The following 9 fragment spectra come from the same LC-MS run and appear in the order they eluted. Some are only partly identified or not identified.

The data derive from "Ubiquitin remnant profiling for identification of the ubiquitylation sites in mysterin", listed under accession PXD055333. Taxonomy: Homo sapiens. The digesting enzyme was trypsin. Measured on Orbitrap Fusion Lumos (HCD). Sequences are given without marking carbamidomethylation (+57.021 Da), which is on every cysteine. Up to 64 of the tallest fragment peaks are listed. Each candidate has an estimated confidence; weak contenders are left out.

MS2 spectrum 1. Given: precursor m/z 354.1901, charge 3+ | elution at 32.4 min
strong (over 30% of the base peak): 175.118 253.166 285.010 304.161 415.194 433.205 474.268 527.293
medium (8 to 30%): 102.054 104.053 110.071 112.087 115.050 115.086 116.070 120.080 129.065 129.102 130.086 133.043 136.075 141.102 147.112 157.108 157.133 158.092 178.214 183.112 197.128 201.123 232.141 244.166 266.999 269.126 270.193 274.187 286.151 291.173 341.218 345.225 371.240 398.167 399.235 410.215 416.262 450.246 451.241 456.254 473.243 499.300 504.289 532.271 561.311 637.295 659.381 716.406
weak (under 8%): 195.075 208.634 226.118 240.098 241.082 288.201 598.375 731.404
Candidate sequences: unknown

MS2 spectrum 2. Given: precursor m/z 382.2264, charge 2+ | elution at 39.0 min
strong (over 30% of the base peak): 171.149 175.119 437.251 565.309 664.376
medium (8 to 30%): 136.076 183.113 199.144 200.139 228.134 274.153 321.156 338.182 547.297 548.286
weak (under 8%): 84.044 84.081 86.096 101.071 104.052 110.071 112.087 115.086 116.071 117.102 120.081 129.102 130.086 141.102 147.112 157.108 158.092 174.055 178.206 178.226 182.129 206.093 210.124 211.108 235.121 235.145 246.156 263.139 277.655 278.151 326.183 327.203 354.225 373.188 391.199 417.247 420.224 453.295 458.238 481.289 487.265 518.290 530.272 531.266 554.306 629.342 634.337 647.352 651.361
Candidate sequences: none found

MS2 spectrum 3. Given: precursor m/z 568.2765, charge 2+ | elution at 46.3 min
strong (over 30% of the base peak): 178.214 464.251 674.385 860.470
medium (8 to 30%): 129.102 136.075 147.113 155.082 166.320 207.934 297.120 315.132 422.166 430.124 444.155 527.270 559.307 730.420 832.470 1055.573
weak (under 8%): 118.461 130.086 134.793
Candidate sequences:
#1 EANM[+15.9949]PLPGYK (confidence 90%)
Bond coverage: 4 of 9 | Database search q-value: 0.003 | Protein: Plastin-3 (PLS3, P13797) | Location: 43-52
What each peak is: {"y4": 464.251, "y6": 674.385, "immonium Y": 136.075, "y1-H2O": 129.102, "b3-H2O": 297.120, "b4-H2O": 444.155, "y1": 147.113, "b3": 315.132, "y1-NH3": 130.086}

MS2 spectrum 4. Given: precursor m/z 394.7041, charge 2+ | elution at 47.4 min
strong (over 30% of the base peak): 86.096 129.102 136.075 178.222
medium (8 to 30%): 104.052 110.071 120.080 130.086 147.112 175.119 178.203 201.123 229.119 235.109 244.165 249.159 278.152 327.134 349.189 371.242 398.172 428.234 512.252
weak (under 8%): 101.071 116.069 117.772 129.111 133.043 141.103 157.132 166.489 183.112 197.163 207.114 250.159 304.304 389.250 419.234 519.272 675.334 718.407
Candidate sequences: not identified

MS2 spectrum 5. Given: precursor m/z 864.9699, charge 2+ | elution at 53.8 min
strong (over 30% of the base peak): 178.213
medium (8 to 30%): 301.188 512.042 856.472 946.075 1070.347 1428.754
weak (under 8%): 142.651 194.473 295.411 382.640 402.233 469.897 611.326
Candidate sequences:
#1 KPLTSNCTIQIATPGK (confidence 60%)
#2 another sequence or form (confidence 40%)
What each peak is: {"parent-NH3++": 856.472, "y3": 301.188, "b13": 1428.754, "y4": 402.233}

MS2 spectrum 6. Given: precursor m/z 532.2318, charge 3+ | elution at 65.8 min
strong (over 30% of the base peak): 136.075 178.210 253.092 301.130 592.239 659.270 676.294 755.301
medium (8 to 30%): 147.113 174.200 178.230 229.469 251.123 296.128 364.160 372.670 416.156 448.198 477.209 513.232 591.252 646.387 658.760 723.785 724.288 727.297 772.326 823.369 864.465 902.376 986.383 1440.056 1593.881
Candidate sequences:
#1 QLHDDYFYHDEL (confidence 90%)
Bond coverage: 3 of 11 | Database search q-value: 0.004 | Protein: Reticulocalbin-2 (RCN2, Q14257) | Location: 306-317
What each peak is: {"immonium Y": 136.075, "b5-NH3": 592.239, "b10-NH3++": 659.270, "int YH": 301.130, "int HD": 253.092, "y5": 676.294, "b6-NH3": 755.301, "b5-H2O": 591.252, "y4": 513.232, "b11-NH3++ iso1": 724.288, "b6": 772.326, "b11-NH3++": 723.785, "int YHD": 416.156, "b5-H2O++": 296.128, "y6": 823.369, "b10-H2O++": 658.760, "b7-NH3": 902.376, "int FYH": 448.198, "b4-NH3": 477.209}

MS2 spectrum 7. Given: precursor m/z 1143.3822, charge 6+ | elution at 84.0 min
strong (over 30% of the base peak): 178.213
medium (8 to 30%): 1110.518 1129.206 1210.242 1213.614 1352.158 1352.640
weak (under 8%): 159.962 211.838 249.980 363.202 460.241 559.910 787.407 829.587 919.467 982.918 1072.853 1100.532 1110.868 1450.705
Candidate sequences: unassigned

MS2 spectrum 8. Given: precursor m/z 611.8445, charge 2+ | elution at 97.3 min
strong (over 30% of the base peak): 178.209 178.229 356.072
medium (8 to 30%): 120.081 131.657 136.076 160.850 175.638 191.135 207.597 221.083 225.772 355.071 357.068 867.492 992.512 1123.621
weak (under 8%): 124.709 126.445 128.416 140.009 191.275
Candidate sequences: unknown

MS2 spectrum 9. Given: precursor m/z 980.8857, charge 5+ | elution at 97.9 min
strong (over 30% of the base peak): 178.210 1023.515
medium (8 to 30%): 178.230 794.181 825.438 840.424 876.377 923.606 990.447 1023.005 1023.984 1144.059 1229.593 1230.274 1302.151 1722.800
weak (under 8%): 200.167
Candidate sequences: none found